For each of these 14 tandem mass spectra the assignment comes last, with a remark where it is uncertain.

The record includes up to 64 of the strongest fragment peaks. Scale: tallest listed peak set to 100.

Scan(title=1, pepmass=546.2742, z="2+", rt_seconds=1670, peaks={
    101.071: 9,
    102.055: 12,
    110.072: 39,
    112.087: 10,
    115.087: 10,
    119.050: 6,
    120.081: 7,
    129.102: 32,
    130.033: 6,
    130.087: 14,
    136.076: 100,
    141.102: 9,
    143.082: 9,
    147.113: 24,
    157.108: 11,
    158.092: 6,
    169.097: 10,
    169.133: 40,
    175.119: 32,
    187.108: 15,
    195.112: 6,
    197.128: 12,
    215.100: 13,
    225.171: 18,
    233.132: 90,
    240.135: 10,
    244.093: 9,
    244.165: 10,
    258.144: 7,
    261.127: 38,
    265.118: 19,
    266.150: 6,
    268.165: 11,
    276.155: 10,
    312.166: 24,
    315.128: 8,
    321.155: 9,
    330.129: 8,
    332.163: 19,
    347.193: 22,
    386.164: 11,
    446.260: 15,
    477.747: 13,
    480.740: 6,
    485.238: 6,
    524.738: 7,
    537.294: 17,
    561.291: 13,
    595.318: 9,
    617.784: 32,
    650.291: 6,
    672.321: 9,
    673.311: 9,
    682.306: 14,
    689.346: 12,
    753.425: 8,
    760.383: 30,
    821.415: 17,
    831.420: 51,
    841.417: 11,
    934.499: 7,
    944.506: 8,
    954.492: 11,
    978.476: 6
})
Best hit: M(+15.99)LAAQDVAEK
Assignment confidence: confident, 99%
Monoisotopic mass: 1090.5329 Da
Error: +0.9 ppm
From protein: Small ribosomal subunit protein uS11A (RpS14a, C0HKA0)
Taxon: Drosophila melanogaster
Marked peaks: y1 (147.11) | y2 (276.16) | y3 (347.19) | y4 (446.26) | y5 (561.29) | y6 (689.35) | y7 (760.38) | y8 (831.42) | y9 (944.51) | b2 (261.13) | b3 (332.16) | y1-18 (129.10) | y1-17 (130.09) | y2-18 (258.14) | y6-17 (672.32) | b2-64 (197.13) | b3-64 (268.17) | a2 (233.13) | int. AQD (315.13) | int. AAQD (386.16) | imm(Q) (101.07) | imm(E) (102.06)

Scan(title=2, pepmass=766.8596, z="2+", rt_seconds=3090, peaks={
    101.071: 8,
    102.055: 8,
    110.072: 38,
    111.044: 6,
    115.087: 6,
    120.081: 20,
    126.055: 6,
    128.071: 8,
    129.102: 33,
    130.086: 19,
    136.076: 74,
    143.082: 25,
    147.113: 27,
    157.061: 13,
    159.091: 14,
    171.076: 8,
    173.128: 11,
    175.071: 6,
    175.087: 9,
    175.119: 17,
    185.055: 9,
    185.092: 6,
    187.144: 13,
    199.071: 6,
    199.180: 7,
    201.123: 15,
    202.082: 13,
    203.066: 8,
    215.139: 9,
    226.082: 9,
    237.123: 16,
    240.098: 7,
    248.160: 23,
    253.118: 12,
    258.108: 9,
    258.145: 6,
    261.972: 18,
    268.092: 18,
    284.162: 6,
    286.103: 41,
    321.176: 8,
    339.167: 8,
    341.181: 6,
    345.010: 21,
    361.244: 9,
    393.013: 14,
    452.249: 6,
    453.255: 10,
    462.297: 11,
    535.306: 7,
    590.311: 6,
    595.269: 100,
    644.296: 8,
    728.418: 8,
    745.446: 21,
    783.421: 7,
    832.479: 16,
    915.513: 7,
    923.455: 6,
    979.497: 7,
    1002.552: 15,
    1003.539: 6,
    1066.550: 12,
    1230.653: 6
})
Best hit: DSTYSM(+15.99)SS(-18.01)TLTLTK
Assignment confidence: possible, 45%
Competing matches: DSTYSM(+15.99)SST(-18.01)LTLTK (unlikely, 35%)
Positional isomers that this scan does not fully resolve.
Marked peaks under the best match: y1 (147.11) | y2 (248.16) | y3 (361.24) | y4 (462.30) | y7 (745.45) | y8 (832.48) | y10 (1066.55) | b2 (203.07) | y1-18 (129.10) | y1-17 (130.09) | y7-17 (728.42) | y9-64 (915.51) | y10-64 (1002.55) | b2-18 (185.06) | b3-18 (286.10) | a2 (175.07) | int. SS(-18.01)T-18 (240.10) | int. SS(-18.01)T (258.11) | int. S(-18.01)TL (284.16) | imm(Y) (136.08)

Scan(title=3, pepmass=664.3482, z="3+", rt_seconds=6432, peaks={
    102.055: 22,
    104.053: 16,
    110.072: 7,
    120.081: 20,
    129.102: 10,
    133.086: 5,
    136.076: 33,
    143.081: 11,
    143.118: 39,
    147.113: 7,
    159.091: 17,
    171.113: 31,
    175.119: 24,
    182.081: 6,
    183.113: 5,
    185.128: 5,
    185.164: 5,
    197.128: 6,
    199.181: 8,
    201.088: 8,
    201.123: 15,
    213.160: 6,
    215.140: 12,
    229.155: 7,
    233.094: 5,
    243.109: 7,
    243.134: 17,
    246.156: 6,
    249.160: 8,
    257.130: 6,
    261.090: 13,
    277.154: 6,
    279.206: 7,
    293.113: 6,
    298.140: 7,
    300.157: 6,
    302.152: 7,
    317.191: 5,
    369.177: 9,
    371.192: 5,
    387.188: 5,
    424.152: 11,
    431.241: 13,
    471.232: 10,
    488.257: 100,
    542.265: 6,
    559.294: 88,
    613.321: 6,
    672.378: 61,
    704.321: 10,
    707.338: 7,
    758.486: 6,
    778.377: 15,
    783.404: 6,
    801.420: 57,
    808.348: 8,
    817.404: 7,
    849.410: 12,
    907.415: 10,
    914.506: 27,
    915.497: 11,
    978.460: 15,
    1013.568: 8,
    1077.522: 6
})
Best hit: AVMEYLAAEVLELAGNAAR
Assignment confidence: confident, 99%
Monoisotopic mass: 1990.0194 Da
Error: +1.7 ppm
Marked peaks: y1 (175.12) | y2 (246.16) | y3 (317.19) | y4 (431.24) | y5 (488.26) | y6 (559.29) | y7 (672.38) | y8 (801.42) | y9 (914.51) | y10 (1013.57) | b2 (171.11) | b3 (302.15) | b6 (707.34) | b7 (778.38) | b8 (849.41) | b9 (978.46) | b10 (1077.52) | y5-17 (471.23) | y6-17 (542.27) | y8-18 (783.40) | a2 (143.12) | int. AA (143.08) | int. LA (185.13) | int. VL-28 (185.16) | int. AE (201.09) | int. VL (213.16) | int. LE-28 (215.14) | int. ME-28 (233.09) | int. AGN (243.11) | int. LE (243.13) | int. YL-28 (249.16) | int. ME (261.09) | int. YL (277.15) | int. EY (293.11) | int. AEV (300.16) | int. AAEV (371.19) | int. MEY (424.15) | imm(E) (102.06) | imm(M) (104.05) | imm(Y) (136.08)

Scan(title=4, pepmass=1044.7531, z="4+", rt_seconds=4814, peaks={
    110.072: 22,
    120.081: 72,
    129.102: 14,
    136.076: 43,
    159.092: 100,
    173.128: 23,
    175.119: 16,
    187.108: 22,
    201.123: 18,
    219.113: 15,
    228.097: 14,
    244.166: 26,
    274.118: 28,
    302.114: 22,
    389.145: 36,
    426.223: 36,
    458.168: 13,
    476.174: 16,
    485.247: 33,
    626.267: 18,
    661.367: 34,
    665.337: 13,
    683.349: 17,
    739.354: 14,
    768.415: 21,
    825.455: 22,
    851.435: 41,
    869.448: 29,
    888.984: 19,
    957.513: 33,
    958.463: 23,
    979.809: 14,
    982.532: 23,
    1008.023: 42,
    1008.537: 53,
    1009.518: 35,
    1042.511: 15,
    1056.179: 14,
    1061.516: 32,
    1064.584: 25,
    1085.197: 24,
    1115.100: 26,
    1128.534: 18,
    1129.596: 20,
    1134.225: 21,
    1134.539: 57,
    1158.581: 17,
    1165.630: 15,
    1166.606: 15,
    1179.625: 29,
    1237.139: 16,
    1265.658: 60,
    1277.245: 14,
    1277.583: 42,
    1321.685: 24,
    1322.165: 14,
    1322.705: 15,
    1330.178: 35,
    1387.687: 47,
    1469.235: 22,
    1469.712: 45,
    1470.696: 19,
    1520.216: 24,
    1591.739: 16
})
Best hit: VSWDSSIFAGSTYDEGDETITHQIVDRPSITTQYISR selected as M+1
Assignment confidence: confident, 99%
Monoisotopic mass: 4173.9767 Da
From protein: Pescadillo homolog (CG4364, Q9VL96)
Taxon: Drosophila melanogaster
Marked peaks: y1 (175.12) | y10 (1165.63) | y11^2 (661.37) | y13^2 (768.42) | y15^2 (888.98) | y16^2 (957.51) | y17^2 (1008.02) | y18^2 (1064.58) | y19^2 (1115.10) | y20^2 (1179.63) | y21^2 (1237.14) | y22^2 (1265.66) | y23^2 (1330.18) | y24^2 (1387.69) | y25^2 (1469.24) | y25^3 (979.81) | y27^3 (1042.51) | y28^3 (1061.52) | y29^3 (1085.20) | y30^3 (1134.23) | b2 (187.11) | y7-17 (851.44) | y7-17^2 (426.22) | int. SI-28 (173.13) | int. SI (201.12) | int. FA (219.11) | int. SW (274.12) | int. WD (302.11) | int. SWD (389.15) | imm(H) (110.07) | imm(F) (120.08) | imm(Y) (136.08) | imm(W) (159.09)

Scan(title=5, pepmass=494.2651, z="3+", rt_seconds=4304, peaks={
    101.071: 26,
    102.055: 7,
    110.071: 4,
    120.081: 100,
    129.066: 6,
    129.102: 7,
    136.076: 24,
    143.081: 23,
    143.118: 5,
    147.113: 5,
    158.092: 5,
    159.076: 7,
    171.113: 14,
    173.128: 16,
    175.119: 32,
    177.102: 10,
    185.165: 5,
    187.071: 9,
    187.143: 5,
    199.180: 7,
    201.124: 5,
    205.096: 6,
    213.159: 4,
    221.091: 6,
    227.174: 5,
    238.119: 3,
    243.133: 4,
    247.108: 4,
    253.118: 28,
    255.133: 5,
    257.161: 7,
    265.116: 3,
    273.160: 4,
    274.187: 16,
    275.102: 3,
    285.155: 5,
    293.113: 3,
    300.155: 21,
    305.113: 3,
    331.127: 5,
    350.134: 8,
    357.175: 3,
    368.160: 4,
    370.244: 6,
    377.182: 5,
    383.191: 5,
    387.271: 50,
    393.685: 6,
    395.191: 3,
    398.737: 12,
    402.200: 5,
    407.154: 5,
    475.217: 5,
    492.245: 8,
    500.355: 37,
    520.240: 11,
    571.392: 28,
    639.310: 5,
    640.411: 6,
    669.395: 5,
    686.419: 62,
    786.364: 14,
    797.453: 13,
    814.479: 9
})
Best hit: LGEYGFQN(+0.98)ALIVR
Assignment confidence: confident, 99%
Monoisotopic mass: 1479.7722 Da
Error: +0.9 ppm
From protein: Albumin (ALB, P02769)
Taxon: Bos taurus
Marked peaks: y1 (175.12) | y2 (274.19) | y3 (387.27) | y4 (500.36) | y5 (571.39) | y6 (686.42) | y7 (814.48) | b2 (171.11) | b3 (300.16) | b5 (520.24) | y1-17 (158.09) | y2-17 (257.16) | y3-17 (370.24) | y6-17 (669.40) | y7-17 (797.45) | a2 (143.12) | a5 (492.25) | int. GE-28 (159.08) | int. GF-28 (177.10) | int. IV-28 (185.17) | int. GE (187.07) | int. LI-28 (199.18) | int. GF (205.10) | int. IV (213.16) | int. YG (221.09) | int. LI (227.17) | int. EY-28 (265.12) | int. EY-18 (275.10) | int. EY (293.11) | int. GEY (350.13) | int. YGF (368.16) | int. GEYG (407.15) | imm(Q) (101.07) | imm(E) (102.06) | imm(F) (120.08) | imm(Y) (136.08)

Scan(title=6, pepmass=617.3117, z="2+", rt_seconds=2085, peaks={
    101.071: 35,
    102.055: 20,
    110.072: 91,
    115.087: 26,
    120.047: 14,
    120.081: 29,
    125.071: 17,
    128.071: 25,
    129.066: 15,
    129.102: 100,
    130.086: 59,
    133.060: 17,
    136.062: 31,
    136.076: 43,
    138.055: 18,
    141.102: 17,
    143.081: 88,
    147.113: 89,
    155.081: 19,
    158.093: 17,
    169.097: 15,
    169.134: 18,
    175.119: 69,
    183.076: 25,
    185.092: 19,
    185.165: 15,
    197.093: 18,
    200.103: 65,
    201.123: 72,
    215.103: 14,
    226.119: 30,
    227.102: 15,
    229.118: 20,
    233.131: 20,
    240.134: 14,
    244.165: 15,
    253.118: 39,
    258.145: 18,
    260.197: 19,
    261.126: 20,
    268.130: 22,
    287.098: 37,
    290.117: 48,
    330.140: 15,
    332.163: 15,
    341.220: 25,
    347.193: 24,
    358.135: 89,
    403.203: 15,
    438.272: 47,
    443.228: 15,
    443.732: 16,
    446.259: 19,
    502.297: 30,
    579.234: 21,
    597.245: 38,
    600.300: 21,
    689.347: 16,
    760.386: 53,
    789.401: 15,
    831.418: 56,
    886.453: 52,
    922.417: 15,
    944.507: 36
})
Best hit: AAM(+15.99)LAAQDVAEK
Assignment confidence: confident, 99%
Monoisotopic mass: 1232.6071 Da
Error: +1.4 ppm
From protein: Small ribosomal subunit protein uS11A (RpS14a, C0HKA0)
Taxon: Drosophila melanogaster
Marked peaks: y1 (147.11) | y3 (347.19) | y4 (446.26) | y6 (689.35) | y7 (760.39) | y8 (831.42) | y9 (944.51) | b2 (143.08) | b3 (290.12) | b4 (403.20) | y1-18 (129.10) | y1-17 (130.09) | y2-18 (258.15) | b2-18 (125.07) | b3-64 (226.12) | a2 (115.09) | int. AM(+15.99)L (332.16) | imm(Q) (101.07) | imm(E) (102.06)

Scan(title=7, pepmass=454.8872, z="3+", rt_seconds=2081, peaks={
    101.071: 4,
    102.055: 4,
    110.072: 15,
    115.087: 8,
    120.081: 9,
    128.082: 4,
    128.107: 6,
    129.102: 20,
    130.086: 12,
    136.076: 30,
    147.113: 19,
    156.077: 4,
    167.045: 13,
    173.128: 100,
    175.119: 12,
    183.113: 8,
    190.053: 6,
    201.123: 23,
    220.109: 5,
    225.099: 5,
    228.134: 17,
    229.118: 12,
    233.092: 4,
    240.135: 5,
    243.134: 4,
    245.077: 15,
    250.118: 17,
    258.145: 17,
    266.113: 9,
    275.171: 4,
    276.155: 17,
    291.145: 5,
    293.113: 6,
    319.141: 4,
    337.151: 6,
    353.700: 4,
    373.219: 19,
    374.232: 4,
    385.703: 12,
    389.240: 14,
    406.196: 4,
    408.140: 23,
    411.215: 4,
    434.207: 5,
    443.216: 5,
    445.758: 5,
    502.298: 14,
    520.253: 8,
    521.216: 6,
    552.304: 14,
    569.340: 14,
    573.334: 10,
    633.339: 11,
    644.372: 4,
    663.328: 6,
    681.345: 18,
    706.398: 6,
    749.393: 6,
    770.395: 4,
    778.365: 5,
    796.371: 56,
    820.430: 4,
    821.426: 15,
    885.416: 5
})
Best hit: SLNYN(+0.98)HLM(+15.99)PTR
Assignment confidence: confident, 98%
Monoisotopic mass: 1361.6398 Da
Error: -0.0 ppm
From protein: 60S ribosomal protein L27 (RpL27, Q9VBN5)
Taxon: Drosophila melanogaster
Marked peaks: y1 (175.12) | y3 (373.22) | y4 (520.25) | y5 (633.34) | y6 (770.40) | y6^2 (385.70) | y7 (885.42) | y7^2 (443.22) | b2 (201.12) | y5-64 (569.34) | y6-64 (706.40) | y7-64 (821.43) | y7-64^2 (411.22) | y7-18^2 (434.21) | b2-18 (183.11) | a2 (173.13) | imm(H) (110.07) | imm(Y) (136.08)

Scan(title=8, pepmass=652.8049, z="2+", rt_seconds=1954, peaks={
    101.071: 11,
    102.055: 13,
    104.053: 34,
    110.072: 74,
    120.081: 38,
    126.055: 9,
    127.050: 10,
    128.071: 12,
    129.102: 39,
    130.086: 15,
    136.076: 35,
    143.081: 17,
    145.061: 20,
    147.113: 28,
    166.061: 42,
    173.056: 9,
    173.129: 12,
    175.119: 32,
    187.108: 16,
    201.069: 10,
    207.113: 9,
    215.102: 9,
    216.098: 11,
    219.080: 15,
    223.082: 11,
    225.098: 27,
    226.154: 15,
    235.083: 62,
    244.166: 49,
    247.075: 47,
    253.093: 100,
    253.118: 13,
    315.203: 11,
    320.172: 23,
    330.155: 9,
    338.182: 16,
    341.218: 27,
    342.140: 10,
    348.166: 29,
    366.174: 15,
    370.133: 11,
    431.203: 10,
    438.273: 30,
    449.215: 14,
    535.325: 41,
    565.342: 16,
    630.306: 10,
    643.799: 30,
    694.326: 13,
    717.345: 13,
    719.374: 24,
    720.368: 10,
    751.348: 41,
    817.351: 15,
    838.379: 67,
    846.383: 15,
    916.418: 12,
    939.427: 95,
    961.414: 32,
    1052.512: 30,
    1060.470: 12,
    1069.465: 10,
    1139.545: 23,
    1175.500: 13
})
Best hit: (+27.99)-HSITSGGSGGGGFR
Assignment confidence: probable, 85%
Monoisotopic mass: 1303.5905 Da
Error: +3.6 ppm
From protein: RNA-binding protein Rsf1 (Rsf1, Q24491)
Taxon: Drosophila melanogaster
Marked peaks: y1 (175.12) | y8 (694.33) | y9 (751.35) | y10 (838.38) | y11 (939.43) | y12 (1052.51) | y13 (1139.55) | b1 (166.06) | b2 (253.09) | b3 (366.17) | b2-18 (235.08) | b3-18 (348.17) | b4-18 (449.22) | a2 (225.10) | a3 (338.18) | prec-18^2 (643.80) | int. SG-18 (127.05) | int. SG (145.06) | imm(H) (110.07) | imm(F) (120.08)

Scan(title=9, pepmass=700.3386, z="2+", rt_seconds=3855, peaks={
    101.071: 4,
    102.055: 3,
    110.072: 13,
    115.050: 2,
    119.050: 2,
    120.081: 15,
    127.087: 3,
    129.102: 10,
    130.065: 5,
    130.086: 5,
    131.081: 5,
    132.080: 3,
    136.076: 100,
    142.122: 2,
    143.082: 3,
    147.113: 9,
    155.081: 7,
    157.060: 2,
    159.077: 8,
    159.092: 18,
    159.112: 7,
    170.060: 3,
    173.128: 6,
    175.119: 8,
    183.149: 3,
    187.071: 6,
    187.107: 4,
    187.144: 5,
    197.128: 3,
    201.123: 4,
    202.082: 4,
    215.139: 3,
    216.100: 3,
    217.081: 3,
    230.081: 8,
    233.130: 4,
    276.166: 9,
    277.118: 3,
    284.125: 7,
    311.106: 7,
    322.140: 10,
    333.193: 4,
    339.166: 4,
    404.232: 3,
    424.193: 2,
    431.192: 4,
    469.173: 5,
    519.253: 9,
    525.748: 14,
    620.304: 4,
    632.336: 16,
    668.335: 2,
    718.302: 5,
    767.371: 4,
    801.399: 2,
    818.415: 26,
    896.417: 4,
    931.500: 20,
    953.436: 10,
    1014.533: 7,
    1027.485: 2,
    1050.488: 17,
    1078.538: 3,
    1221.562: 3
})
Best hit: SAYM(+15.99)LWLNETR
Assignment confidence: confident, 99%
Monoisotopic mass: 1398.6602 Da
Error: +1.8 ppm
From protein: High mobility group protein Z (HmgZ, Q06943)
Taxon: Drosophila melanogaster
Marked peaks: y1 (175.12) | y2 (276.17) | y4 (519.25) | y5 (632.34) | y6 (818.42) | y7 (931.50) | y8 (1078.54) | b2 (159.08) | b3 (322.14) | b4 (469.17) | y8-64 (1014.53) | a2 (131.08) | prec-64^2 (668.34) | int. YM(+15.99) (311.11) | int. YM(+15.99)L (424.19) | imm(E) (102.06) | imm(Y) (136.08) | imm(W) (159.09)

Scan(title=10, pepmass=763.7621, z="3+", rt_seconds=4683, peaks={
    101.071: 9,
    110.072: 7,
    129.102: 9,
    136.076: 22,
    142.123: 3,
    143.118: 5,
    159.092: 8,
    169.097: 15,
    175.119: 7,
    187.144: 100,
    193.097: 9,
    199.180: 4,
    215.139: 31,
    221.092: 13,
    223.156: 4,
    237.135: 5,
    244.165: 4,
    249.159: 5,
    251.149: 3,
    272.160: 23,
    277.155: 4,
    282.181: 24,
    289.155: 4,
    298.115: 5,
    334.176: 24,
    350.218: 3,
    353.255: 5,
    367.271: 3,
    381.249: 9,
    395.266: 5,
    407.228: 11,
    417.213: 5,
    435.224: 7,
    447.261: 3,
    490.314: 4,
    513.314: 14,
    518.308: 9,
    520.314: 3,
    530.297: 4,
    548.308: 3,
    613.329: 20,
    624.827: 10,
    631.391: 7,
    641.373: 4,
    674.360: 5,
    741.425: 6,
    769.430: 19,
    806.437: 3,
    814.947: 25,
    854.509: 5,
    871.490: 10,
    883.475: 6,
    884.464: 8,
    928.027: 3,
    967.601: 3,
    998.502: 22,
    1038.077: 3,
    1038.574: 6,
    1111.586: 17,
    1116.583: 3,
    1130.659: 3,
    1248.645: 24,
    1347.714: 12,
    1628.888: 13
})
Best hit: TLGYILPAIVHINN(+0.98)QQPLQR
Assignment confidence: possible, 50%
Competing matches: TLGYILPAIVHIN(+0.98)NQQPLQR (possible, 45%)
Positional isomers that this scan does not fully resolve.
Marked peaks under the best match: y1 (175.12) | y4 (513.31) | y5 (641.37) | y6 (769.43) | y7 (884.46) | y8 (998.50) | y9 (1111.59) | y10 (1248.65) | y10^2 (624.83) | y11 (1347.71) | y11^2 (674.36) | y14 (1628.89) | y14^2 (814.95) | y15^2 (871.49) | y16^2 (928.03) | y18^2 (1038.08) | b2 (215.14) | b3 (272.16) | b4 (435.22) | b5 (548.31) | y14-17^2 (806.44) | b4-18 (417.21) | b5-18 (530.30) | a2 (187.14) | a3 (244.17) | a4 (407.23) | a5 (520.31) | int. PA (169.10) | int. GY-28 (193.10) | int. GY (221.09) | int. HI-28 (223.16) | int. VH (237.14) | int. YI-28 (249.16) | int. HI (251.15) | int. YI (277.16) | int. LPA (282.18) | int. LGY (334.18) | int. IVH (350.22) | int. PAIV (381.25) | int. ILPA (395.27) | int. LGYI (447.26) | int. PAIVH (518.31) | int. PAIVHI (631.39) | imm(Q) (101.07) | imm(H) (110.07) | imm(Y) (136.08) | y18^2 iso1 (1038.57)

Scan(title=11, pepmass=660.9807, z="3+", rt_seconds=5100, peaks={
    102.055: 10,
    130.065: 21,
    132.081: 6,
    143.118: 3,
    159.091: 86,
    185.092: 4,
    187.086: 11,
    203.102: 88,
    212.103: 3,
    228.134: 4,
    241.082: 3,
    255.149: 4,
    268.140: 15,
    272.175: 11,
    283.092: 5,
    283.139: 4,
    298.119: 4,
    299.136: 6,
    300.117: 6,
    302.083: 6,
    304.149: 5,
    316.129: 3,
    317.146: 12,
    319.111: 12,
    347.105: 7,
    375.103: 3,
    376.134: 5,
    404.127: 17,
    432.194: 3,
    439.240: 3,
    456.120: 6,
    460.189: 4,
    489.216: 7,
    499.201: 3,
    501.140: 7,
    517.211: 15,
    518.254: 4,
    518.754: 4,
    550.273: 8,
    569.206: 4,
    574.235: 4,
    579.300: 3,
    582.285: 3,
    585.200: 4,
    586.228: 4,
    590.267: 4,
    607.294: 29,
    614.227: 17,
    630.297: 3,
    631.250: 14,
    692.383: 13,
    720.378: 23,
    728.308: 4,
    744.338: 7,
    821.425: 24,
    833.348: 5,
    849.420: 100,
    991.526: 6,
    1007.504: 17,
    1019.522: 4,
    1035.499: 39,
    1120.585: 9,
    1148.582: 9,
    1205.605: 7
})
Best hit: M(+15.99)GKPGFSPRGGGGGGGGGGGGFR selected as M+1
Assignment confidence: possible, 50%
Competing matches: MGKP(+15.99)GFSPRGGGGGGGGGGGGFR selected as M+1 (unlikely, 5%)
Positional isomers that this scan does not fully resolve.
Marked peaks under the best match: y6 (550.27) | y7 (607.29) | y7^2 (304.15) | b14^2 (630.30) | b18^2 (744.34) | y7-17 (590.27) | b3-17 (316.13)

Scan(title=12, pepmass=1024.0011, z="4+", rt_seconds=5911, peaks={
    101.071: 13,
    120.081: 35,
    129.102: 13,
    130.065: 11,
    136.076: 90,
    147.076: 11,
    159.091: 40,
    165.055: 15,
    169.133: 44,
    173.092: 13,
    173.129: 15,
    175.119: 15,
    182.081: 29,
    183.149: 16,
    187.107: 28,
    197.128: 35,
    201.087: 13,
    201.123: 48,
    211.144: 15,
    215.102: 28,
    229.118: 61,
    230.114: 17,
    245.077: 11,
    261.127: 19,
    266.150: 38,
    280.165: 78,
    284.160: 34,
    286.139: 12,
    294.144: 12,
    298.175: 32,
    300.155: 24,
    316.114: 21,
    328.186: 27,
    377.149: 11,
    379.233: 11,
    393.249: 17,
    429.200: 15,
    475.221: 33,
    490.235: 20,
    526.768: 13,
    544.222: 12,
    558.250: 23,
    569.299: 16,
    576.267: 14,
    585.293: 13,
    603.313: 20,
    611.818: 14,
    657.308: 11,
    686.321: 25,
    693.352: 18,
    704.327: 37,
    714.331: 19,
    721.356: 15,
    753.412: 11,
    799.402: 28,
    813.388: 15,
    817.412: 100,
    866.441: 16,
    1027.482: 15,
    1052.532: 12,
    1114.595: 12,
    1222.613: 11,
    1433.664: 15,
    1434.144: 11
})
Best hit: QRPGQGLEWIGYIN(+0.98)PSTGYTDYNQNFKDKATLTADK selected as M+2
Assignment confidence: unlikely, 15%
Competing matches: QRPGQGLEWIGYINPSTGYTDYN(+0.98)QNFKDKATLTADK selected as M+2 (unlikely, 10%); QRPGQGLEWIGYINPSTGYTDYNQN(+0.98)FKDKATLTADK selected as M+2 (unlikely, 10%)
Marked peaks under the best match: b8 (866.44) | b9 (1052.53) | b9^2 (526.77) | b11 (1222.61) | b11^2 (611.82) | b12^2 (693.35) | y1-18 (129.10) | b11-17^2 (603.31) | a1 (101.07) | imm(F) (120.08) | imm(Y) (136.08) | imm(W) (159.09)

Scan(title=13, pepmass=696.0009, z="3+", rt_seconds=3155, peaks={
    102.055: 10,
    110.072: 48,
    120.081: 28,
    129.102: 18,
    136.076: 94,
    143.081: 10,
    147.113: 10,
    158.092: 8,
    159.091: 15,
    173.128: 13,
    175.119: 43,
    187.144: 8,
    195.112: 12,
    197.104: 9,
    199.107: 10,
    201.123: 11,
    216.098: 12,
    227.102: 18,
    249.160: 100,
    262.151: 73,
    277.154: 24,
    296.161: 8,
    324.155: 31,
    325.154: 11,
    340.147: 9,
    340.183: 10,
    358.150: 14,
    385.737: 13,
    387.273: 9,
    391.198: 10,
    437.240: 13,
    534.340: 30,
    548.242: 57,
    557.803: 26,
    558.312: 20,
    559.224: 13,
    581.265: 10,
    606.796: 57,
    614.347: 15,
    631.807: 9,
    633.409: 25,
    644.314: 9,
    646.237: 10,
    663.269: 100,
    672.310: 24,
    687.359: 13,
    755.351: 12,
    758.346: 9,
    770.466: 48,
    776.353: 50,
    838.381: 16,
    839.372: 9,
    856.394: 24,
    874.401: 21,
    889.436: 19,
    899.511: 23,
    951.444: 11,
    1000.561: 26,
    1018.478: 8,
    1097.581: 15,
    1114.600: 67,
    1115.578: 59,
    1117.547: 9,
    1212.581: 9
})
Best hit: GYHSNITTPPELLN(+0.98)GNDSR
Assignment confidence: confident, 99%
Monoisotopic mass: 2084.9763 Da
Error: +2.2 ppm
Marked peaks: y1 (175.12) | y2 (262.15) | y5 (548.24) | y6 (663.27) | y7 (776.35) | y8 (889.44) | y9 (1018.48) | y11 (1212.58) | y11^2 (606.80) | b3 (358.15) | b5 (559.22) | b6 (672.31) | b8 (874.40) | y1-17 (158.09) | y6-17 (646.24) | y7-18 (758.35) | b7-18 (755.35) | b8-18 (856.39) | a6 (644.31) | int. PP (195.11) | int. TP (199.11) | int. PE (227.10) | int. TPP (296.16) | int. PPE (324.16) | int. PPEL (437.24) | imm(E) (102.06) | imm(H) (110.07) | imm(Y) (136.08)

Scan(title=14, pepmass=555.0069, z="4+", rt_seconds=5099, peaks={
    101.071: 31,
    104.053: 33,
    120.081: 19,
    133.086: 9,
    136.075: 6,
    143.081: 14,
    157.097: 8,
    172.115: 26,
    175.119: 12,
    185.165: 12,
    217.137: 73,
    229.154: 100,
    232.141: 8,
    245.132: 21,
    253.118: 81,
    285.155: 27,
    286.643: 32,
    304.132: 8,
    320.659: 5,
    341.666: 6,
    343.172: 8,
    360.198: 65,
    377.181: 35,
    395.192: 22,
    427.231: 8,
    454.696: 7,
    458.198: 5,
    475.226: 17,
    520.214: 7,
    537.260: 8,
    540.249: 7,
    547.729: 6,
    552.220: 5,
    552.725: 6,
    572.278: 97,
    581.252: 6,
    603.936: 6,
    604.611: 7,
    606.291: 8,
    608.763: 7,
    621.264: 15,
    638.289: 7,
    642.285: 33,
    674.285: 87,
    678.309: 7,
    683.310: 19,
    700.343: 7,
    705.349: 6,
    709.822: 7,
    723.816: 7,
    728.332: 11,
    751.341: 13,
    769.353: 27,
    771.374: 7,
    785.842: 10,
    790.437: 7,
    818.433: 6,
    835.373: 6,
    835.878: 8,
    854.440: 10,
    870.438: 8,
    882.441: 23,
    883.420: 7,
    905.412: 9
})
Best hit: MLVGM(+15.99)VDTIFADVAQPDQGR and a potassium ion in place of a proton (+37.956 Da), position not fixed by the fragments
Assignment confidence: probable, 85%
From protein: rRNA 2'-O-methyltransferase fibrillarin (Fib, Q9W1V3)
Taxon: Drosophila melanogaster
Marked peaks: y1 (175.12) | y2 (232.14) | y3 (360.20) | y4 (475.23) | y5 (572.28) | y5^2 (286.64) | y6 (700.34) | y7 (771.37) | y8 (870.44) | y10^2 (547.73) | y11^2 (621.26) | y13^2 (728.33) | y14^2 (785.84) | y15^2 (835.37) | b2 (245.13) | y3-17 (343.17) | y4-17 (458.20) | y6-17 (683.31) | y6-18^2 (341.67) | y7-18^2 (377.18) | a2 (217.14) | int. VG (157.10) | int. VGM(+15.99) (304.13) | imm(Q) (101.07) | imm(M) (104.05) | imm(F) (120.08) | y15^2 iso1 (835.88)

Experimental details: The biological material was derived from Drosophila melanogaster. Cleavage enzyme: trypsin. For these measurements the instrument was Q Exactive and fragmentation was done by HCD.